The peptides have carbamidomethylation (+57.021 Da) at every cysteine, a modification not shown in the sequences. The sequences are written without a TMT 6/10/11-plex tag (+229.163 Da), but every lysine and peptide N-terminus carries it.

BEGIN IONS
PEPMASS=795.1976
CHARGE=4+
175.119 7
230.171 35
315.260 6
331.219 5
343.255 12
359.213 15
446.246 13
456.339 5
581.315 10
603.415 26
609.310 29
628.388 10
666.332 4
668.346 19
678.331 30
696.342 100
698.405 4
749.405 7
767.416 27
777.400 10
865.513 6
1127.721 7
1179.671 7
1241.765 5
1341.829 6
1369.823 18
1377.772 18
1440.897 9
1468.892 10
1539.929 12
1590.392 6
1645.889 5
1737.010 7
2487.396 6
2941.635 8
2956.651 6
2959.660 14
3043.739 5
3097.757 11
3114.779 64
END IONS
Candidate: LIGDAAKNQVAM(ox)NPTNTVFDAKR
Certainty: confident, 99%
Elemental formula: C130[13C]12H236N35[15N]3O41S
Theoretical neutral mass: 3176.7585 Da
Share of listed intensity explained: 35%
Cleavages seen: 13 of 22
Protein match: Heat shock cognate 71 kDa protein (HSPA8, P11142)
Species: Homo sapiens
Residues whose order the peaks leave open: G3-D4, A5-K7, M12-N13, P14-T15, N16-V18, F19-D20, A21-K22
Ions assigned: 175.119 [y1] | 230.171 [whole tag] | 315.260 [a1] | 343.255 [b1] | 456.339 [b2] | 603.415 [y3] | 628.388 [b4] | 865.513 [y5] | 1127.721 [b7] | 1179.671 [y8] | 1241.765 [b8] | 1341.829 [a9] | 1369.823 [b9] | 1377.772 [y10] | 1440.897 [a10] | 1468.892 [b10] | 1539.929 [b11] | 1645.889 [y13-CH4SO] | 1737.010 [b13-CH4SO]

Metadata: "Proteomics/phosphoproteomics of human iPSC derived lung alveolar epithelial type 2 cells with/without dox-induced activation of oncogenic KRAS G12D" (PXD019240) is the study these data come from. Source organism: Homo sapiens. The sample: strain: iPSC line with NKX2-1 GFP and SFTPC tdTomato reporters; material: iPSC-derived alveolar epithelial type 2 cells; genotype: doxycycline-inducible KRAS G12D in AAVS1; extract: whole proteome; tmt mix: doxycycline vs vehicle. Enzyme: trypsin. Instrument used: Q Exactive HF-X. Charge deconvolution was applied to those fragments whose charge was readable.